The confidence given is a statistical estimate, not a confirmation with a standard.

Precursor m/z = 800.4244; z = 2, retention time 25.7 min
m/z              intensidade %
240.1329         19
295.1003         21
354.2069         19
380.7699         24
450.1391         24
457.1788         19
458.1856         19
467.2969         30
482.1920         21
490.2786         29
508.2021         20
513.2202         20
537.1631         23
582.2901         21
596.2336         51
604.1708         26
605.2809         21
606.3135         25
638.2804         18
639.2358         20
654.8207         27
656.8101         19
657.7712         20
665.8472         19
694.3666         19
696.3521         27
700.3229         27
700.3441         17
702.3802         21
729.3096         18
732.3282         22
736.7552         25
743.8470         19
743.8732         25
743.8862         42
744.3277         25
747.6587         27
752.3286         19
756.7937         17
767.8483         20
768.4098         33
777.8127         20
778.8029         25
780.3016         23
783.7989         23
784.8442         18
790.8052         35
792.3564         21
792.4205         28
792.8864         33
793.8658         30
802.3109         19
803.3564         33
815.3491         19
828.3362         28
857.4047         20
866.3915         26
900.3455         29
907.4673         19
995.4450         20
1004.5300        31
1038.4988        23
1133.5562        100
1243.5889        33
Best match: LPQKPSGGTSIC(+57.02)GGLK, weak, 60%
Ion assignments: y12 at 1133.5562; y15^2 +PQK at 743.8862; b4 at 467.2969

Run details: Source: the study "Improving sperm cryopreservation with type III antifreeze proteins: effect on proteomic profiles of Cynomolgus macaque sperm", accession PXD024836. Sample details: organism: Macaca fascicularis; material: sperm. The peptides come from proteins digested with trypsin. Acquired on timsTOF Pro.